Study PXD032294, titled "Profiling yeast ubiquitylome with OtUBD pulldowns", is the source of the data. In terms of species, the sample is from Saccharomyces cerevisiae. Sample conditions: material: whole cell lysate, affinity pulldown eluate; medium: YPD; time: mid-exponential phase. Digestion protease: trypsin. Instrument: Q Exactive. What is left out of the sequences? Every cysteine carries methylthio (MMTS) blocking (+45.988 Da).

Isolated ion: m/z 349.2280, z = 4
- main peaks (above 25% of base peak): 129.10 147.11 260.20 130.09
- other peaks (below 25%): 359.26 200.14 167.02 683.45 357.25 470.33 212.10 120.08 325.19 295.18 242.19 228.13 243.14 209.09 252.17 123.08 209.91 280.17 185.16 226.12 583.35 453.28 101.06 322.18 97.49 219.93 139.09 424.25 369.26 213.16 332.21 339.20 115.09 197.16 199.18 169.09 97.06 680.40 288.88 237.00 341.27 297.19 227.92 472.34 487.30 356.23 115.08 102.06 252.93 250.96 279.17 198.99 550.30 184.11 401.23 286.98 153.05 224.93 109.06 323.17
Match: NKINLKPNIVLK
Match probability: 99%
Formula: C64H116N18O16 | Precursor error: +0.9 ppm | Backbone bonds with an ion: 8 of 11 | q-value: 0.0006 | Source protein: Guanine nucleotide-binding protein subunit beta (STE4, P18851) | Residues: 78-89 | Residues whose order the peaks leave open: N1-K2, N4-L5, P7-N8
Peak assignments: 147.11 (y1), 260.20 (y2), 359.26 (y3), 472.34 (y4), 683.45 (y6), 243.14 (b2), 356.23 (b3), 583.35 (b5), 129.10 (y1-H2O), 130.09 (y1-NH3), 242.19 (y2-H2O), 226.12 (b2-NH3), 339.20 (b3-NH3), 325.19 (internal-PNI), 424.25 (internal-PNIV), 453.28 (internal-NLKP)